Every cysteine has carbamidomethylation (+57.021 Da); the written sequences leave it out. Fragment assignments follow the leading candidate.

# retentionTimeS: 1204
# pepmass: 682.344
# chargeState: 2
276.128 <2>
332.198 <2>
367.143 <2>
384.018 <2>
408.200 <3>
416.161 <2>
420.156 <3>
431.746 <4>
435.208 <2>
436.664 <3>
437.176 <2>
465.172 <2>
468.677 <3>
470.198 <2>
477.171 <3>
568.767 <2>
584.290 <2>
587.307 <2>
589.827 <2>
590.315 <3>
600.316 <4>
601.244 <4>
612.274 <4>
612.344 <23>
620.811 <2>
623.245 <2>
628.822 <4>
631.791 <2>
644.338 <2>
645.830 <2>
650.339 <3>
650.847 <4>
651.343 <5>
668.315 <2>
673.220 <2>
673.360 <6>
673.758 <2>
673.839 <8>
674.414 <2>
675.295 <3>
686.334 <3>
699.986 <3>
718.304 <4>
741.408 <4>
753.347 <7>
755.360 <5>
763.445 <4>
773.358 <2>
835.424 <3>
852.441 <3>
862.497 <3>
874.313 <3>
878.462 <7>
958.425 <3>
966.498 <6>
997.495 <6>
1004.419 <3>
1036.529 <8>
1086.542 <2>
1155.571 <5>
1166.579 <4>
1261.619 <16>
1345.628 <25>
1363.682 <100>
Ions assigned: 763.445 [y6] | 878.462 [y7] | 1036.529 [y9] | 601.244 [b6] | 650.339 [precursor-64^2] | 673.839 [precursor-17^2] | 1363.682 [precursor] | 650.847 [precursor-64^2+i] | 651.343 [precursor-64^2+2i]
Interpretation: TPEASDLEM(ox)VKK (prob. 90%)
Mods: oxidation on M9 | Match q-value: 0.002 | Measured neutral mass: 1362.673 Da | Order not fixed by the main ion series: T1-E3, A4-S5, L7-K12

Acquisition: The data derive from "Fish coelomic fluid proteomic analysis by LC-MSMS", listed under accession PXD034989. Peptides were produced with trypsin as the protease. Analysis was carried out on timsTOF Pro.